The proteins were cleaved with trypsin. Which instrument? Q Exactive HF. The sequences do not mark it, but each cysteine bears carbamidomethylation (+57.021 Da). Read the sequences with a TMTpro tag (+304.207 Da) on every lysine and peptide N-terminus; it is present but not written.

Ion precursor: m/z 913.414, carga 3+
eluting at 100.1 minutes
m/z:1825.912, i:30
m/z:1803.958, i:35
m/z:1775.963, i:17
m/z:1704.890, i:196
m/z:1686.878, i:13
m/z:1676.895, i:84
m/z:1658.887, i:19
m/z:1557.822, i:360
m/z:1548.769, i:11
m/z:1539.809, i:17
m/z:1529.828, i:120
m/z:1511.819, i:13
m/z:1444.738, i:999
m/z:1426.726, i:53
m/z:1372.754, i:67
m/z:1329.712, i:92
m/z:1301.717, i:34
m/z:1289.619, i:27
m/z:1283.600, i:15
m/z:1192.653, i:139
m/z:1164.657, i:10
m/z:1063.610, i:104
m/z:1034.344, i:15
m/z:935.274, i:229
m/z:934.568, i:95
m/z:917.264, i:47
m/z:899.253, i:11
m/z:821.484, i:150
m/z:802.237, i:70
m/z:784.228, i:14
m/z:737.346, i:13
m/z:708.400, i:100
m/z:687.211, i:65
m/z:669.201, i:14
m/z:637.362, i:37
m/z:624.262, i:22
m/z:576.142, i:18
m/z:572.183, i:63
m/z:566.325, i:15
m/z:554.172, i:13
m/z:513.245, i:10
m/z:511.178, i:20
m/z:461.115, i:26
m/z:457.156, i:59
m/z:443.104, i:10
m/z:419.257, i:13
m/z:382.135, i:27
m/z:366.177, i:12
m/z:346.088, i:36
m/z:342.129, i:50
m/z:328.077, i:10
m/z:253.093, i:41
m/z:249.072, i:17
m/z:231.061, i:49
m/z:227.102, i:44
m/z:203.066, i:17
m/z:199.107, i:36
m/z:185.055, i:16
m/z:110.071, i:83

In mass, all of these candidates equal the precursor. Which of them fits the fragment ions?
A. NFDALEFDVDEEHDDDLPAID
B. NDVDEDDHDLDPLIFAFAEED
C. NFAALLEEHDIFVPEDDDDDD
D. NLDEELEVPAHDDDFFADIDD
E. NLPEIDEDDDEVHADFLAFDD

C.

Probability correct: 99%
Ion assignments:
immonium H: 110.071
internal PE-CO: 199.107
internal PE: 227.102
y2-H2O: 231.061
y2: 249.072
internal HD: 253.093
internal PED: 342.129
y3-H2O: 346.088
internal HDI: 366.177
internal EHD: 382.135
b1: 419.257
internal PEDD: 457.156
y4-H2O: 461.115
internal EEHD: 511.178
internal HDIF: 513.245
b2: 566.325
internal PEDDD: 572.183
y5-H2O: 576.142
b3: 637.362
internal PEDDDD: 687.211
b4: 708.400
b5: 821.484
y8-H2O: 917.264
b6: 934.568
y8: 935.274
y9: 1034.344
b7: 1063.610
a8: 1164.657
b8: 1192.653
a9: 1301.717
b9: 1329.712
b10-H2O: 1426.726
b10: 1444.738
a11: 1529.828
b11-H2O: 1539.809
b11: 1557.822
a12: 1676.895
b12-H2O: 1686.878
b12: 1704.890
a13: 1775.963
b13: 1803.958